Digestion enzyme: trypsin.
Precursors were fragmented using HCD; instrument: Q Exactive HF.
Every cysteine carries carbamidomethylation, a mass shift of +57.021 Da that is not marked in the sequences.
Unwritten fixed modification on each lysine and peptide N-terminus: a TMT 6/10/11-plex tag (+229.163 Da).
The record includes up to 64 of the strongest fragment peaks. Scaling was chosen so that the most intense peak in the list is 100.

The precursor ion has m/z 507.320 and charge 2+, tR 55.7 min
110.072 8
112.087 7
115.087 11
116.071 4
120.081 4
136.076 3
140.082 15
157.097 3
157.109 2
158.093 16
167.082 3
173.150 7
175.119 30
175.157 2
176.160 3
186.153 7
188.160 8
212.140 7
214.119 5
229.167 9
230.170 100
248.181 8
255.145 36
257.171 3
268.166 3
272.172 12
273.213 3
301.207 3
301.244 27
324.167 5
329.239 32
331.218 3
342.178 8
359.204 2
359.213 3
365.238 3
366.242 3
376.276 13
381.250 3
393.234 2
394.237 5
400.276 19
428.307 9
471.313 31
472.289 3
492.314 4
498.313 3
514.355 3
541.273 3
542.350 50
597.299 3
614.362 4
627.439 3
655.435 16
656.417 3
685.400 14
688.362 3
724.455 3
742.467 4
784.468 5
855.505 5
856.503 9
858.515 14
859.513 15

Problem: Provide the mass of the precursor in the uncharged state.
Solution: Multiplying (m/z − 1.00728) by 2 gives a neutral mass of 1012.625 Da.

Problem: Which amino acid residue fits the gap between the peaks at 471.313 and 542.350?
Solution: The gap comes to 71.037. The residue that fits is alanine (A), residue mass 71.037.

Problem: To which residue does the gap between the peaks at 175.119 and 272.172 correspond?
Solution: It works out to 97.053, which fits proline (P) (residue mass 97.053).

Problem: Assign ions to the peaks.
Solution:
175.119	y1 +R
272.172	y2 +P
359.204	y3 +S
472.289	y4 +L
614.362	y6 +AA
685.400	y7 +A
329.239	b1 +V
400.276	b2 +A
471.313	b3 +A
542.350	b4 +A
655.435	b5 +L
742.467	b6 +S
157.109	y1-H2O
158.093	y1-NH3
255.145	y2-NH3
342.178	y3-NH3
724.455	b6-H2O
301.244	a1
514.355	a4
627.439	a5
498.313	precursor-H2O²⁺
214.119	internal AAA
112.087	Imm-R-NH3
230.170	whole tag

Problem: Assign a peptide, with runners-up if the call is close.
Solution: VAAALSPR
Probability: 0.99

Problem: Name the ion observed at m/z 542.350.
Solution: m/z: 542.350 | Ion: b4 | Description: the first 4 residues (VAAA), charge 1+